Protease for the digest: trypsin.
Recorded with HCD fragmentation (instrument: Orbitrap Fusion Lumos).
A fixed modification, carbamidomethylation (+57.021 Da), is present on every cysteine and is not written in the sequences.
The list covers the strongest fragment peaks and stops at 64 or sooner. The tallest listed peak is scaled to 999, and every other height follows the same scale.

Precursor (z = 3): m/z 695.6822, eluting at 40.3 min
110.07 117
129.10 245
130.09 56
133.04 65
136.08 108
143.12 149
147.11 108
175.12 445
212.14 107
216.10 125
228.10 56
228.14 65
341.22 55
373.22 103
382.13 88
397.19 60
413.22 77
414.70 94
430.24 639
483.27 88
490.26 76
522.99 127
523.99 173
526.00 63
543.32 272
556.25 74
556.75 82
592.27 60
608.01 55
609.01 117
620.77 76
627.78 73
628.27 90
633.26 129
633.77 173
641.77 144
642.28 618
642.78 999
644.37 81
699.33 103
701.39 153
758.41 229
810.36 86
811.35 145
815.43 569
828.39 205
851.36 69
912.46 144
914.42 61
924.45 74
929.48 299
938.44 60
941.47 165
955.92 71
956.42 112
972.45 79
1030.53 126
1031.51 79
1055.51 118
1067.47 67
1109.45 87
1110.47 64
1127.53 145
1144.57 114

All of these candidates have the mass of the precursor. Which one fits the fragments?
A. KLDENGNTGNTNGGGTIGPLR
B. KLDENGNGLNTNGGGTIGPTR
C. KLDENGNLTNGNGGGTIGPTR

Candidate B.

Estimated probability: 0.99
Fragment assignments: {"y1": 175.12, "y3": 373.22, "y4": 430.24, "y5": 543.32, "y6": 644.37, "y7": 701.39, "y8": 758.41, "y9": 815.43, "y10": 929.48, "y11": 1030.53, "y12": 1144.57, "b8": 828.39, "b8++": 414.70, "b9": 941.47, "b10": 1055.51, "y4-NH3": 413.22, "y10-NH3": 912.46, "y12-NH3": 1127.53, "b8-NH3": 811.35, "b9-NH3": 924.45, "int. NT": 216.10, "int. LN": 228.14}